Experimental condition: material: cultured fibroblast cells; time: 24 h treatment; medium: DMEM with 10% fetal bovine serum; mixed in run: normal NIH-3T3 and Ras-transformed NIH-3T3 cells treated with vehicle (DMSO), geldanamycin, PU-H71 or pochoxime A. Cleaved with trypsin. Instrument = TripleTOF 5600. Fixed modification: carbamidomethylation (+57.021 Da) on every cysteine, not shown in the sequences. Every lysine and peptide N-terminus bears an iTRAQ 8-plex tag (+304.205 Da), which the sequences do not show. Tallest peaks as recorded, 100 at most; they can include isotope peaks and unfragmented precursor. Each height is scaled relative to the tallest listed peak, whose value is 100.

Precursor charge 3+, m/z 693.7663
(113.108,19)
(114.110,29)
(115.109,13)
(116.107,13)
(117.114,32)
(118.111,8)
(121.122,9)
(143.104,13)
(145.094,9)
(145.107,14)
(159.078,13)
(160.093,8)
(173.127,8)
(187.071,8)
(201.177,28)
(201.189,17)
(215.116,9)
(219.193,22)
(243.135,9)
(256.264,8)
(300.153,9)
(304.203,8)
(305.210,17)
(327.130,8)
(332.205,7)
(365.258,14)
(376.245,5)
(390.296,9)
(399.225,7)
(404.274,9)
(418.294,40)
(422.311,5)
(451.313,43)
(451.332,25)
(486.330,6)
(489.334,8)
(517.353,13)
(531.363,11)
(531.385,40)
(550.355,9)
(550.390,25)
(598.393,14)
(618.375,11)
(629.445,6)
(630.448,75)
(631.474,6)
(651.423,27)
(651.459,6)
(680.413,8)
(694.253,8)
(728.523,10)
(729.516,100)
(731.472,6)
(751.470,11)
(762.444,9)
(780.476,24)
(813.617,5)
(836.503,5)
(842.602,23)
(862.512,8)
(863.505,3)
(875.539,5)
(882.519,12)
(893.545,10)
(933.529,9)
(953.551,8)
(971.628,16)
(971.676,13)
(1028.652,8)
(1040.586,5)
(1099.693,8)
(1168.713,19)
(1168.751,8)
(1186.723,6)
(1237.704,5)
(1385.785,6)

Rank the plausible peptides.
LIVVLEGASLETVK
Confidence: firm

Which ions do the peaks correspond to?
729.516 b4 | 630.448 b3 | 451.313 y1 | 418.294 b1 | 531.385 b2 | 117.114 reporter ion | 114.110 reporter ion | 651.423 y3 | 550.390 y2 | 780.476 y4 | 842.602 b5 | 113.108 reporter ion | 1168.713 b9-H2O | 305.210 intact tag | 971.628 b6 | 116.107 reporter ion | 115.109 reporter ion | 893.545 y5 | 121.122 reporter ion | 300.153 internal-LEG | 390.296 a1 | 1028.652 b7 | 118.111 reporter ion | 187.071 internal-EG | 1099.693 b8 | 1186.723 b9 | 875.539 y5-H2O | 1237.704 y9

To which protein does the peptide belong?
Ribosomal RNA small subunit methyltransferase NEP1 (Emg1, O35130), residues 43 to 56.

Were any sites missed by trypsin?
None were missed.

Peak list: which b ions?
b1, b2, b3, b4, b5, b6, b7, b8 and b9.

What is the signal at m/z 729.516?
m/z 729.516 is assigned as b4, that is, the first 4 residues (LIVV), charge 1+.